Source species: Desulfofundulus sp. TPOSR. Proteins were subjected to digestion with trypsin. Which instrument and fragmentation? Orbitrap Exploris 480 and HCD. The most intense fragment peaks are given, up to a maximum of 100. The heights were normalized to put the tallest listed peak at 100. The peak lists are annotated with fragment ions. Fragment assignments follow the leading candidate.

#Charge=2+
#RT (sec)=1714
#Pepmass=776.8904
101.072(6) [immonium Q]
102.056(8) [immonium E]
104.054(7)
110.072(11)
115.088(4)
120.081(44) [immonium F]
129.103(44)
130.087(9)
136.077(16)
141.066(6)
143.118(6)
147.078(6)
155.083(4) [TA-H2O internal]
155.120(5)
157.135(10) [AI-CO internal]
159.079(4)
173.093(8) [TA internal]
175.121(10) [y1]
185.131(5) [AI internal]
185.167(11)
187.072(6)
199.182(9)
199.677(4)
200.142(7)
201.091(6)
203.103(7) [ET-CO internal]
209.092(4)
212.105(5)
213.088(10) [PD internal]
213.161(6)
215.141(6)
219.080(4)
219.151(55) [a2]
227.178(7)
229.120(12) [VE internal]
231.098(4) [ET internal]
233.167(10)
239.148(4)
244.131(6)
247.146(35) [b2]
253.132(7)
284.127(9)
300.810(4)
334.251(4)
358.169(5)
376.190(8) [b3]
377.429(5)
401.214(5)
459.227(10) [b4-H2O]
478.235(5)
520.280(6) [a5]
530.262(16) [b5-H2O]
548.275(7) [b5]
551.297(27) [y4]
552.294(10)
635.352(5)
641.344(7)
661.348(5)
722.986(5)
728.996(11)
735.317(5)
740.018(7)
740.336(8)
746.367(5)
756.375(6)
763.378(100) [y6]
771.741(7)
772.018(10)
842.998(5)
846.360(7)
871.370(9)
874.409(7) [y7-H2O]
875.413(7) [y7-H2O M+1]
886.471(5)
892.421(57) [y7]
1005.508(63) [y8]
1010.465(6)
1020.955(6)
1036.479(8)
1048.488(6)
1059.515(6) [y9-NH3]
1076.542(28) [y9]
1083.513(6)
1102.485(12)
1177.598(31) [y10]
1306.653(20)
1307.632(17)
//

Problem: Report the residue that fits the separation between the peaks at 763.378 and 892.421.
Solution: Taking the difference yields 129.043, in agreement with glutamate (E), residue mass 129.043.

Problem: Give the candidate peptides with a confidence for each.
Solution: FVETAIEPDFQTR [99%]

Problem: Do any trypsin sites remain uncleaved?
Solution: There are none.

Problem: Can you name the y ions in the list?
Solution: y1, y4, y6, y7, y8, y9 and y10.

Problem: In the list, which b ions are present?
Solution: b2, b3 and b5.

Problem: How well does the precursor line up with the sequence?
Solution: We calculate m/z 776.8857, so the error is +6.0 ppm.